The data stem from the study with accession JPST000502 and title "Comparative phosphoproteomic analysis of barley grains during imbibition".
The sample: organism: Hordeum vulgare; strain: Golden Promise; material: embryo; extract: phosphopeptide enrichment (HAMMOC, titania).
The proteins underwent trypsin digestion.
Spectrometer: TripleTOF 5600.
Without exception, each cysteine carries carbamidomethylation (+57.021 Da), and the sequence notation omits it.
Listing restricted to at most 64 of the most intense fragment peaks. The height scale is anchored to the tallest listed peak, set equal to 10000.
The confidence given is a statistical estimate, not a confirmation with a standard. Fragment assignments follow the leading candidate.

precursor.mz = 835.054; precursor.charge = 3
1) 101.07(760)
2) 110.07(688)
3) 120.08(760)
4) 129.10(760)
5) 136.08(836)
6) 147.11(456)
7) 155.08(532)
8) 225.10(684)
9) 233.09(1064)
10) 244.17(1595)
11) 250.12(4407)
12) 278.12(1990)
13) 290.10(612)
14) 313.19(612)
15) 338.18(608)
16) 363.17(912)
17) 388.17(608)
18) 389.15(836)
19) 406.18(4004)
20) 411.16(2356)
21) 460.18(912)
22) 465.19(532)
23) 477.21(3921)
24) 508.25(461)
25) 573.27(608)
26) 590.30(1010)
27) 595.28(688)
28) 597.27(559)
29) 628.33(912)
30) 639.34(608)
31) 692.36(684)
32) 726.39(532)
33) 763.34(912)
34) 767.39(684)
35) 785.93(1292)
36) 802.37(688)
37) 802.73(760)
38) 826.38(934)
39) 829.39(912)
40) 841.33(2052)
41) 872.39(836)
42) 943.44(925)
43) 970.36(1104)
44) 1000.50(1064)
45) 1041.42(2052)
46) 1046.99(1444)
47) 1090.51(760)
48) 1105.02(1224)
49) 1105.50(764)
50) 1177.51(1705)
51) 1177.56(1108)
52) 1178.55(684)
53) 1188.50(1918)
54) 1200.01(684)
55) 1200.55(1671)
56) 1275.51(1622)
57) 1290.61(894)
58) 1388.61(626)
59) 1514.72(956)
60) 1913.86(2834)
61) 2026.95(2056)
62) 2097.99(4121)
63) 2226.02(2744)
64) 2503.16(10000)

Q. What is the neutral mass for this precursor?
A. Result 2502.140 Da; calc: (m/z − 1.00728) × 3.

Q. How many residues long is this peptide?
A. Peptide length = 22 residues.

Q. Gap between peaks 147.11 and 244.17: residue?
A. The separation is 97.06, consistent with proline (P) at residue mass 97.05.

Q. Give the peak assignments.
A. imm. Q 101.07; imm. H 110.07; imm. F 120.08; y1-H2O 129.10; imm. Y 136.08; y1 147.11; y2 244.17; a2 250.12; b2 278.12; y3-H3PO4 313.19; int YQA 363.17; b3-NH3 389.15; b3 406.18; y3 411.16; b4-NH3 460.18; b4 477.21; b5-NH3 573.27; b5 590.30; y5 597.27; y6-H3PO4 628.33; y13++ 763.34; b14++ 767.39; p-NH3+++ 829.39; y7 841.33; y8-H3PO4 872.39; y9-H3PO4 943.44; y8 970.36; y19-H3PO4++ 1000.50; y9 1041.42; b19++ 1046.99; y10-H3PO4 1090.51; y20-NH3++ 1105.02; y11-H3PO4 1177.56; y10 1188.50; y11 1275.51; y12-H3PO4 1290.61; y12 1388.61; y14-H3PO4 1514.72; y17 1913.86; y18 2026.95; y19 2097.99; y20 2226.02; p 2503.16

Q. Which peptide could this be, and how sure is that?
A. {"NYQAISTISHISFAEDESVS(ph)PK": 0.99}

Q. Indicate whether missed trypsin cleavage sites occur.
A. The peptide contains none.

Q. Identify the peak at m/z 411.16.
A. mz=411.16; ion=y3; description=the last 3 residues (SPK), charge 1+